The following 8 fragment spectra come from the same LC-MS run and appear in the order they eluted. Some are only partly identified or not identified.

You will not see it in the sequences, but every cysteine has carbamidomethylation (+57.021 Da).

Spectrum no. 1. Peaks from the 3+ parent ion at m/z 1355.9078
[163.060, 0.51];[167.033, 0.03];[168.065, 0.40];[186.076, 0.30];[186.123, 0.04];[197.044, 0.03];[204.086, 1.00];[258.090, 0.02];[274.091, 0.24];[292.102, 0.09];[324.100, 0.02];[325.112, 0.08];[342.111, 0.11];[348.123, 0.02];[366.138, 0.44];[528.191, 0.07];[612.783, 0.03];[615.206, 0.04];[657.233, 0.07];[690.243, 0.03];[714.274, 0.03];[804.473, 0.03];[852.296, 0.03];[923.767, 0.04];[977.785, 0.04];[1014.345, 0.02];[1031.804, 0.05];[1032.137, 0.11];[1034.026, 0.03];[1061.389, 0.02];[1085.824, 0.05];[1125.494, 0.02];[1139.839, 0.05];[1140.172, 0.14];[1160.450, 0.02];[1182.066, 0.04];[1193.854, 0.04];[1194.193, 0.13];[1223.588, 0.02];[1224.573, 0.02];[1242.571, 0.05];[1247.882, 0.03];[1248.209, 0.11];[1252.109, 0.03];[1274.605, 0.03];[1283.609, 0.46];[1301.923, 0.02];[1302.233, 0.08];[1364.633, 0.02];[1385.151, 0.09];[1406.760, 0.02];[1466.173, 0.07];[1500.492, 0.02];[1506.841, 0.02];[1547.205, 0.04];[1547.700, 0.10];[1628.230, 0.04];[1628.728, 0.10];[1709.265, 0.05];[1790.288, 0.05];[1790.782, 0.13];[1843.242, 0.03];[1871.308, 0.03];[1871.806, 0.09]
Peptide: LAGKPTHVNVSVVM[Oxidation]AEVDGTCY, glycosylated (about 1703 Da of glycan, composition uncertain) (probable, 90%)
Peak labels:
[163.060, 0.51] ?;[167.033, 0.03] ?;[168.065, 0.40] oxonium HexNAc-2H2O;[186.076, 0.30] oxonium HexNAc-H2O;[186.123, 0.04] internal-GK;[197.044, 0.03] ?;[204.086, 1.00] oxonium HexNAc;[258.090, 0.02] ?;[274.091, 0.24] ?;[292.102, 0.09] ?;[324.100, 0.02] y2-H2O+;[325.112, 0.08] ?;[342.111, 0.11] y2+;[348.123, 0.02] internal-M[Oxidation]AE;[366.138, 0.44] oxonium HexHexNAc;[528.191, 0.07] oxonium Hex2HexNAc;[612.783, 0.03] ?;[615.206, 0.04] y5+;[657.233, 0.07] ?;[690.243, 0.03] ?;[714.274, 0.03] y6+;[804.473, 0.03] b8+;[852.296, 0.03] ?;[923.767, 0.04] Y2+++;[977.785, 0.04] Y3+++;[1014.345, 0.02] ?;[1031.804, 0.05] Y4+++;[1032.137, 0.11] Y4+++ iso1;[1034.026, 0.03] ?;[1061.389, 0.02] y9+;[1085.824, 0.05] Y5+++;[1125.494, 0.02] ?;[1139.839, 0.05] ?;[1140.172, 0.14] ?;[1160.450, 0.02] y10+;[1182.066, 0.04] Y0++;[1193.854, 0.04] ?;[1194.193, 0.13] ?;[1223.588, 0.02] ?;[1224.573, 0.02] ?;[1242.571, 0.05] ?;[1247.882, 0.03] ?;[1248.209, 0.11] ?;[1252.109, 0.03] ?;[1274.605, 0.03] ?;[1283.609, 0.46] Y1++;[1301.923, 0.02] ?;[1302.233, 0.08] ?;[1364.633, 0.02] ?;[1385.151, 0.09] Y2++;[1406.760, 0.02] ?;[1466.173, 0.07] Y3++;[1500.492, 0.02] ?;[1506.841, 0.02] ?;[1547.205, 0.04] Y4++;[1547.700, 0.10] Y4++ iso1;[1628.230, 0.04] Y5++;[1628.728, 0.10] Y5++ iso1;[1709.265, 0.05] ?;[1790.288, 0.05] ?;[1790.782, 0.13] ?;[1843.242, 0.03] ?;[1871.308, 0.03] ?;[1871.806, 0.09] ?

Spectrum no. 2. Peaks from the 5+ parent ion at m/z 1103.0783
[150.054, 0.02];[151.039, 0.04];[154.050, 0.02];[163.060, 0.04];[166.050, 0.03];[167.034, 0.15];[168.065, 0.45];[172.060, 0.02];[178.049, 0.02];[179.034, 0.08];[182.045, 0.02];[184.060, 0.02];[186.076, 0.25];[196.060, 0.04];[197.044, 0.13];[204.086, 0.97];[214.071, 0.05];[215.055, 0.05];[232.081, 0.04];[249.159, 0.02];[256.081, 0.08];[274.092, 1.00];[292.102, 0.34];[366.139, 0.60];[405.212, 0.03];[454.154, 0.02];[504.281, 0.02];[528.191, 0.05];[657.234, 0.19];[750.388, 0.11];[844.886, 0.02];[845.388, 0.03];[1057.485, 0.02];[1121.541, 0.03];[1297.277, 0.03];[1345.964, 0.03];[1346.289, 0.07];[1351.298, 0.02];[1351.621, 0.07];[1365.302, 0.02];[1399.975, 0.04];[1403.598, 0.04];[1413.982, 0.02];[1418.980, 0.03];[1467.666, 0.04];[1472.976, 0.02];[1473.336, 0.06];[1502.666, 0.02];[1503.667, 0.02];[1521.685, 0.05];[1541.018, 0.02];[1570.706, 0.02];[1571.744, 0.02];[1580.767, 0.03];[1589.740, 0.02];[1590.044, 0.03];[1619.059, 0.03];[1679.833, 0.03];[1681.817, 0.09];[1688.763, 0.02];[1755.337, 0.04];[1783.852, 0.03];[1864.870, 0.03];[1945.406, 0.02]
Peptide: YIQVVYLHNNN[Glycan:HexNAc4Hex5Fuc1NeuAc2]ISVVGSSDFCPPGHNTK as its M+1 isotope (probable, 90%)
Peak labels:
[150.054, 0.02] ?;[151.039, 0.04] ?;[154.050, 0.02] ?;[163.060, 0.04] ?;[166.050, 0.03] ?;[167.034, 0.15] ?;[168.065, 0.45] oxonium HexNAc-2H2O;[172.060, 0.02] ?;[178.049, 0.02] ?;[179.034, 0.08] ?;[182.045, 0.02] ?;[184.060, 0.02] ?;[186.076, 0.25] oxonium HexNAc-H2O;[196.060, 0.04] ?;[197.044, 0.13] ?;[204.086, 0.97] oxonium HexNAc;[214.071, 0.05] ?;[215.055, 0.05] ?;[232.081, 0.04] ?;[249.159, 0.02] a2+;[256.081, 0.08] ?;[274.092, 1.00] oxonium NeuAc-H2O;[292.102, 0.34] oxonium NeuAc;[366.139, 0.60] oxonium HexHexNAc;[405.212, 0.03] b3+;[454.154, 0.02] ?;[504.281, 0.02] b4+;[528.191, 0.05] oxonium Hex2HexNAc;[657.234, 0.19] oxonium HexHexNAcNeuAc;[750.388, 0.11] y7+;[844.886, 0.02] y16++;[845.388, 0.03] y16++ iso1;[1057.485, 0.02] y9+;[1121.541, 0.03] Y1+++;[1297.277, 0.03] Y4+++;[1345.964, 0.03] ?;[1346.289, 0.07] ?;[1351.298, 0.02] ?;[1351.621, 0.07] ?;[1365.302, 0.02] ?;[1399.975, 0.04] ?;[1403.598, 0.04] y13+;[1413.982, 0.02] ?;[1418.980, 0.03] ?;[1467.666, 0.04] ?;[1472.976, 0.02] ?;[1473.336, 0.06] ?;[1502.666, 0.02] y14+;[1503.667, 0.02] y14+ iso1;[1521.685, 0.05] ?;[1541.018, 0.02] ?;[1570.706, 0.02] ?;[1571.744, 0.02] ?;[1580.767, 0.03] ?;[1589.740, 0.02] ?;[1590.044, 0.03] ?;[1619.059, 0.03] ?;[1679.833, 0.03] ?;[1681.817, 0.09] Y1++;[1688.763, 0.02] y16+;[1755.337, 0.04] ?;[1783.852, 0.03] y17-H2O+;[1864.870, 0.03] ?;[1945.406, 0.02] Y4++

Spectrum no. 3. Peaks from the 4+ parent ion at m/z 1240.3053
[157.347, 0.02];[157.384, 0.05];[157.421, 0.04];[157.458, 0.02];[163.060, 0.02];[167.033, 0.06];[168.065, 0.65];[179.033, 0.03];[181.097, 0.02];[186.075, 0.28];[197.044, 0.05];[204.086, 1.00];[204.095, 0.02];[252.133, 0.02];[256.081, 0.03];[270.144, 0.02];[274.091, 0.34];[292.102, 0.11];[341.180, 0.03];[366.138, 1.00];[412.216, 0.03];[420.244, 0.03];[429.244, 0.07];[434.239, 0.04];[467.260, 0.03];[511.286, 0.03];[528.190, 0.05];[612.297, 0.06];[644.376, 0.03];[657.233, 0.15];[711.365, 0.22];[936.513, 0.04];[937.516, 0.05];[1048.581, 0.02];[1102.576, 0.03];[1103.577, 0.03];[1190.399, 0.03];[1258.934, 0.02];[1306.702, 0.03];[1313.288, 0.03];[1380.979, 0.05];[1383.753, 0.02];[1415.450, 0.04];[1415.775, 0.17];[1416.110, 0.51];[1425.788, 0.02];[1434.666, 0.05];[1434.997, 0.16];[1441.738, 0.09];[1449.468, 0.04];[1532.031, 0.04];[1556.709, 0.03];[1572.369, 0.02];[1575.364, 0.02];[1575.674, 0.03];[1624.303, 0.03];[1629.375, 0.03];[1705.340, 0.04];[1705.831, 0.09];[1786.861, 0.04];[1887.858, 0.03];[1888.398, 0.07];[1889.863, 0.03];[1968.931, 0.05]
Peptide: not identified

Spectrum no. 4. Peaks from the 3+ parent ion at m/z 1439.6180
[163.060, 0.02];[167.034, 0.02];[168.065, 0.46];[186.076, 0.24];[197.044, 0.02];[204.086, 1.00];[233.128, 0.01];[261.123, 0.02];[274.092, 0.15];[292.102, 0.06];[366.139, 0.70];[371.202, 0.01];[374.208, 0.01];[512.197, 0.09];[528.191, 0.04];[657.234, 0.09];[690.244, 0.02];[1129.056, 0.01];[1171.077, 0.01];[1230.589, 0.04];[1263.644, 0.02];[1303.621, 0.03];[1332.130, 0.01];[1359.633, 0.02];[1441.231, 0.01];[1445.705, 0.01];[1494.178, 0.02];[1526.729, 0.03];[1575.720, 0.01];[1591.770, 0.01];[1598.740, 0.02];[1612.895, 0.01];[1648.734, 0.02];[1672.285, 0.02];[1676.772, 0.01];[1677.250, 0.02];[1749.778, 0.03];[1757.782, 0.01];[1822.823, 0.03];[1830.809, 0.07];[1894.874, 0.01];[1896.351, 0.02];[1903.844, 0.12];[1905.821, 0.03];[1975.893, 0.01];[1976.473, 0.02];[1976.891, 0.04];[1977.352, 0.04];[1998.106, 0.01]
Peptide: no reliable match

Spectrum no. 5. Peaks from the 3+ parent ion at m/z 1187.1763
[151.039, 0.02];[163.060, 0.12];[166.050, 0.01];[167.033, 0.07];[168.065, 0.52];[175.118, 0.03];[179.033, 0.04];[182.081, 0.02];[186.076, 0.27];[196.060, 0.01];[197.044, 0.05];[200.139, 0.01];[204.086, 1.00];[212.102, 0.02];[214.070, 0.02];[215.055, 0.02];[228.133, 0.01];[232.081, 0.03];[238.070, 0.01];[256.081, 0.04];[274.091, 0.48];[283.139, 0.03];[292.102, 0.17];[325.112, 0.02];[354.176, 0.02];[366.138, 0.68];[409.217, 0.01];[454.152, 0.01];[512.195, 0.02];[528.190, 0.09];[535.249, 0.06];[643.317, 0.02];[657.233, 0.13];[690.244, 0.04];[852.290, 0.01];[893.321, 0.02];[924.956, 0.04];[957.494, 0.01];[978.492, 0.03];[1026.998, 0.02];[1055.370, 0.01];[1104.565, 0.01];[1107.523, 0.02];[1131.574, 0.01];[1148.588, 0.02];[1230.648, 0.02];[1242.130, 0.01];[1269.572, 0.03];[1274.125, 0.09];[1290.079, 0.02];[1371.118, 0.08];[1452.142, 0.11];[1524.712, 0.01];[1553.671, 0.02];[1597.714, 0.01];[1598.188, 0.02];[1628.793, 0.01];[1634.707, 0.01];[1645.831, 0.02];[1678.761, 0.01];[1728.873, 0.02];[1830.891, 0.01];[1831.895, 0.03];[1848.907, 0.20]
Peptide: QVLSYGQNLSFSFR plus an N-glycan near 1914 Da; its composition is open (probable, 90%)
Peak labels:
[151.039, 0.02] ?;[163.060, 0.12] ?;[166.050, 0.01] ?;[167.033, 0.07] ?;[168.065, 0.52] oxonium HexNAc-2H2O;[175.118, 0.03] y1+;[179.033, 0.04] ?;[182.081, 0.02] ?;[186.076, 0.27] oxonium HexNAc-H2O;[196.060, 0.01] ?;[197.044, 0.05] ?;[200.139, 0.01] a2+;[204.086, 1.00] oxonium HexNAc;[212.102, 0.02] ?;[214.070, 0.02] ?;[215.055, 0.02] ?;[228.133, 0.01] b2+;[232.081, 0.03] ?;[238.070, 0.01] ?;[256.081, 0.04] ?;[274.091, 0.48] oxonium NeuAc-H2O;[283.139, 0.03] ?;[292.102, 0.17] oxonium NeuAc;[325.112, 0.02] ?;[354.176, 0.02] ?;[366.138, 0.68] oxonium HexHexNAc;[409.217, 0.01] y3+;[454.152, 0.01] ?;[512.195, 0.02] ?;[528.190, 0.09] oxonium Hex2HexNAc;[535.249, 0.06] ?;[643.317, 0.02] y5+;[657.233, 0.13] oxonium HexHexNAcNeuAc;[690.244, 0.04] ?;[852.290, 0.01] ?;[893.321, 0.02] ?;[924.956, 0.04] Y1++;[957.494, 0.01] ?;[978.492, 0.03] ?;[1026.998, 0.02] ?;[1055.370, 0.01] ?;[1104.565, 0.01] ?;[1107.523, 0.02] Y3++;[1131.574, 0.01] ?;[1148.588, 0.02] ?;[1230.648, 0.02] ?;[1242.130, 0.01] ?;[1269.572, 0.03] Y5++;[1274.125, 0.09] ?;[1290.079, 0.02] ?;[1371.118, 0.08] ?;[1452.142, 0.11] ?;[1524.712, 0.01] ?;[1553.671, 0.02] ?;[1597.714, 0.01] ?;[1598.188, 0.02] ?;[1628.793, 0.01] ?;[1634.707, 0.01] ?;[1645.831, 0.02] Y0+;[1678.761, 0.01] ?;[1728.873, 0.02] ?;[1830.891, 0.01] ?;[1831.895, 0.03] ?;[1848.907, 0.20] Y1+

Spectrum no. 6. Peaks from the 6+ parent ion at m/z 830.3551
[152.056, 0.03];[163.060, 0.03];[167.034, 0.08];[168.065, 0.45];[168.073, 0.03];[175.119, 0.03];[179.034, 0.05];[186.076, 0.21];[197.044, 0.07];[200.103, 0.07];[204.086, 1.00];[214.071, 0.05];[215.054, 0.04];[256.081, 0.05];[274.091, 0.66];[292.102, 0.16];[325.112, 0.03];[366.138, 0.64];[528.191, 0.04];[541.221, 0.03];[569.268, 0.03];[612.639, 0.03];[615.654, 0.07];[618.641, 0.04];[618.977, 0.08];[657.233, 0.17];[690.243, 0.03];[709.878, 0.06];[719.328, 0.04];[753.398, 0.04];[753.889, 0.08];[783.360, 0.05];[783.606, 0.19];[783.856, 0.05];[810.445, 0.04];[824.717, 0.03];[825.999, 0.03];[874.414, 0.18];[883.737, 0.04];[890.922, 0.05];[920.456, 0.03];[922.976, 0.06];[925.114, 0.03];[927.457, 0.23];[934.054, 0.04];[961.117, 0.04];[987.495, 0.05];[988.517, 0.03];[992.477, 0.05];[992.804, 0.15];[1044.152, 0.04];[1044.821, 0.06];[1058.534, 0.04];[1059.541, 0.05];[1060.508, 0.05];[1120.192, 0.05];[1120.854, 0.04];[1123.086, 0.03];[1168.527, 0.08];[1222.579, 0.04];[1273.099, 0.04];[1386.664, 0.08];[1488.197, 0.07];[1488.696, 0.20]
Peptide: N[Glycan:HexNAc4Hex5NeuAc2]ISDGFDGIPDNVDAALALPAHSYSGR (probable, 90%)
Peak labels:
[152.056, 0.03] ?;[163.060, 0.03] ?;[167.034, 0.08] ?;[168.065, 0.45] oxonium HexNAc-2H2O;[168.073, 0.03] ?;[175.119, 0.03] y1+;[179.034, 0.05] ?;[186.076, 0.21] oxonium HexNAc-H2O;[197.044, 0.07] ?;[200.103, 0.07] ?;[204.086, 1.00] oxonium HexNAc;[214.071, 0.05] ?;[215.054, 0.04] ?;[256.081, 0.05] ?;[274.091, 0.66] oxonium NeuAc-H2O;[292.102, 0.16] oxonium NeuAc;[325.112, 0.03] ?;[366.138, 0.64] oxonium HexHexNAc;[528.191, 0.04] oxonium Hex2HexNAc;[541.221, 0.03] internal-PDNVD;[569.268, 0.03] y5+;[612.639, 0.03] ?;[615.654, 0.07] ?;[618.641, 0.04] y18+++;[618.977, 0.08] y18+++ iso1;[657.233, 0.17] oxonium HexHexNAcNeuAc;[690.243, 0.03] ?;[709.878, 0.06] ?;[719.328, 0.04] ?;[753.398, 0.04] ?;[753.889, 0.08] ?;[783.360, 0.05] ?;[783.606, 0.19] ?;[783.856, 0.05] ?;[810.445, 0.04] ?;[824.717, 0.03] ?;[825.999, 0.03] ?;[874.414, 0.18] y8+;[883.737, 0.04] ?;[890.922, 0.05] ?;[920.456, 0.03] ?;[922.976, 0.06] ?;[925.114, 0.03] ?;[927.457, 0.23] y18++;[934.054, 0.04] ?;[961.117, 0.04] ?;[987.495, 0.05] y9+;[988.517, 0.03] ?;[992.477, 0.05] Y1+++;[992.804, 0.15] Y1+++ iso1;[1044.152, 0.04] ?;[1044.821, 0.06] ?;[1058.534, 0.04] y10+;[1059.541, 0.05] y10+ iso1;[1060.508, 0.05] ?;[1120.192, 0.05] ?;[1120.854, 0.04] ?;[1123.086, 0.03] ?;[1168.527, 0.08] ?;[1222.579, 0.04] ?;[1273.099, 0.04] y25++;[1386.664, 0.08] Y0++;[1488.197, 0.07] Y1++;[1488.696, 0.20] Y1++ iso1

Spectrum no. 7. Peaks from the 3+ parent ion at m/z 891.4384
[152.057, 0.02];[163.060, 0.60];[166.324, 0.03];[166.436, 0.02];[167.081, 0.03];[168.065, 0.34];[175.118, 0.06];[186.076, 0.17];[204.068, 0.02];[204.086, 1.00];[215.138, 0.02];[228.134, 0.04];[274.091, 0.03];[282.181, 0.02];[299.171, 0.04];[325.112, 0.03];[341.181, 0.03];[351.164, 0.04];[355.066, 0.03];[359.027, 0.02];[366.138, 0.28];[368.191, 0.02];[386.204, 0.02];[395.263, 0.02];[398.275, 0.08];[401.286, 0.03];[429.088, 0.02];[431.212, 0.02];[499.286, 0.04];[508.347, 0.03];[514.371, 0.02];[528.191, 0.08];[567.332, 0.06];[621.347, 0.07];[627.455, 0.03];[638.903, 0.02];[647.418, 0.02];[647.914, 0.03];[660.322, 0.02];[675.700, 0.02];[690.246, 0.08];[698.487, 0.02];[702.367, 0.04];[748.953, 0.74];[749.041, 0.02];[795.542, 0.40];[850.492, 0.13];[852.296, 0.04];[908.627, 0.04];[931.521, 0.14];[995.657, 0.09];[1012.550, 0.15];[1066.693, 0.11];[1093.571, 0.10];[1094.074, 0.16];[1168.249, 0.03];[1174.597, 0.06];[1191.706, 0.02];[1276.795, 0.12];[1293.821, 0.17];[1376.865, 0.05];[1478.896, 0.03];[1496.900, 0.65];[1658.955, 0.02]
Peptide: LN[Glycan:HexNAc2Hex6]ASLPALLLIR (probable, 90%)
Peak labels:
[152.057, 0.02] ?;[163.060, 0.60] ?;[166.324, 0.03] ?;[166.436, 0.02] ?;[167.081, 0.03] ?;[168.065, 0.34] oxonium HexNAc-2H2O;[175.118, 0.06] y1+;[186.076, 0.17] oxonium HexNAc-H2O;[204.068, 0.02] ?;[204.086, 1.00] oxonium HexNAc;[215.138, 0.02] ?;[228.134, 0.04] b2+;[274.091, 0.03] ?;[282.181, 0.02] internal-LPA;[299.171, 0.04] b3+;[325.112, 0.03] ?;[341.181, 0.03] ?;[351.164, 0.04] ?;[355.066, 0.03] ?;[359.027, 0.02] ?;[366.138, 0.28] oxonium HexHexNAc;[368.191, 0.02] b4-H2O+;[386.204, 0.02] b4+;[395.263, 0.02] internal-LPAL;[398.275, 0.08] y7++;[401.286, 0.03] y3+;[429.088, 0.02] ?;[431.212, 0.02] ?;[499.286, 0.04] b5+;[508.347, 0.03] internal-PALLL;[514.371, 0.02] y4+;[528.191, 0.08] oxonium Hex2HexNAc;[567.332, 0.06] Y2+++;[621.347, 0.07] Y3+++;[627.455, 0.03] y5+;[638.903, 0.02] ?;[647.418, 0.02] Y0++;[647.914, 0.03] ?;[660.322, 0.02] ?;[675.700, 0.02] ?;[690.246, 0.08] ?;[698.487, 0.02] y6+;[702.367, 0.04] ?;[748.953, 0.74] Y1++;[749.041, 0.02] ?;[795.542, 0.40] y7+;[850.492, 0.13] Y2++;[852.296, 0.04] ?;[908.627, 0.04] y8+;[931.521, 0.14] Y3++;[995.657, 0.09] y9+;[1012.550, 0.15] Y4++;[1066.693, 0.11] y10+;[1093.571, 0.10] Y5++;[1094.074, 0.16] Y5++ iso1;[1168.249, 0.03] ?;[1174.597, 0.06] ?;[1191.706, 0.02] ?;[1276.795, 0.12] ?;[1293.821, 0.17] Y0+;[1376.865, 0.05] ?;[1478.896, 0.03] ?;[1496.900, 0.65] Y1+;[1658.955, 0.02] ?

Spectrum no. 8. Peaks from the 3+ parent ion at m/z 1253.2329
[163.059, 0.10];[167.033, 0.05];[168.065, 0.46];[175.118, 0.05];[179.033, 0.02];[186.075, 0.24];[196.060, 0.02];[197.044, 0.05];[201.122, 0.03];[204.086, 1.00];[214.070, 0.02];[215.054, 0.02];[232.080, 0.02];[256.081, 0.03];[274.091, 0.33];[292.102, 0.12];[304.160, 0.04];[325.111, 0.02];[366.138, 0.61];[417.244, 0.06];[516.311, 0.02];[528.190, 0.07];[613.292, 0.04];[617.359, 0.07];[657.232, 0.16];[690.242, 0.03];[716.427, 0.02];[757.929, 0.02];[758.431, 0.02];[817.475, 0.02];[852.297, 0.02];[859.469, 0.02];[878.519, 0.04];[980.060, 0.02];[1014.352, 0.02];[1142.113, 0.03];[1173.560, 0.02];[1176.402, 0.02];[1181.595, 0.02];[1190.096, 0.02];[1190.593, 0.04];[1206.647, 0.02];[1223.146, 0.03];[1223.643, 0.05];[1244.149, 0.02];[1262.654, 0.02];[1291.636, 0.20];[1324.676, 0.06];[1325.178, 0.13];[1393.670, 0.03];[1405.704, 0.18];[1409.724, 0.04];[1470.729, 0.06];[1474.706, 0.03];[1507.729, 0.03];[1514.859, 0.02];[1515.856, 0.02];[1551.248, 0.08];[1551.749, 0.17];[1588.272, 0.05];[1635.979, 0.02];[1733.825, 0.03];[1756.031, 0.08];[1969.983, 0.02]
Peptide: DLNGNVFQDAVFNQTVTVIER with an N-glycan of about 1378 Da, composition not settled (probable, 90%)
Peak labels:
[163.059, 0.10] ?;[167.033, 0.05] ?;[168.065, 0.46] oxonium HexNAc-2H2O;[175.118, 0.05] y1+;[179.033, 0.02] ?;[186.075, 0.24] oxonium HexNAc-H2O;[196.060, 0.02] ?;[197.044, 0.05] ?;[201.122, 0.03] a2+;[204.086, 1.00] oxonium HexNAc;[214.070, 0.02] ?;[215.054, 0.02] ?;[232.080, 0.02] ?;[256.081, 0.03] ?;[274.091, 0.33] ?;[292.102, 0.12] ?;[304.160, 0.04] y2+;[325.111, 0.02] ?;[366.138, 0.61] oxonium HexHexNAc;[417.244, 0.06] y3+;[516.311, 0.02] y4+;[528.190, 0.07] oxonium Hex2HexNAc;[613.292, 0.04] b6+;[617.359, 0.07] y5+;[657.232, 0.16] ?;[690.242, 0.03] ?;[716.427, 0.02] y6+;[757.929, 0.02] ?;[758.431, 0.02] ?;[817.475, 0.02] y7+;[852.297, 0.02] ?;[859.469, 0.02] ?;[878.519, 0.04] ?;[980.060, 0.02] ?;[1014.352, 0.02] ?;[1142.113, 0.03] ?;[1173.560, 0.02] ?;[1176.402, 0.02] ?;[1181.595, 0.02] ?;[1190.096, 0.02] Y0++;[1190.593, 0.04] Y0++ iso1;[1206.647, 0.02] y10+;[1223.146, 0.03] ?;[1223.643, 0.05] ?;[1244.149, 0.02] ?;[1262.654, 0.02] ?;[1291.636, 0.20] Y1++;[1324.676, 0.06] ?;[1325.178, 0.13] ?;[1393.670, 0.03] ?;[1405.704, 0.18] ?;[1409.724, 0.04] ?;[1470.729, 0.06] ?;[1474.706, 0.03] ?;[1507.729, 0.03] ?;[1514.859, 0.02] ?;[1515.856, 0.02] ?;[1551.248, 0.08] ?;[1551.749, 0.17] ?;[1588.272, 0.05] ?;[1635.979, 0.02] ?;[1733.825, 0.03] ?;[1756.031, 0.08] ?;[1969.983, 0.02] ?

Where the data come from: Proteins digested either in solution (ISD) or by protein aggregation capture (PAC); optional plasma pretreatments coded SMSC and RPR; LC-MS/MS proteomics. Protease used: trypsin. These are HCD spectra.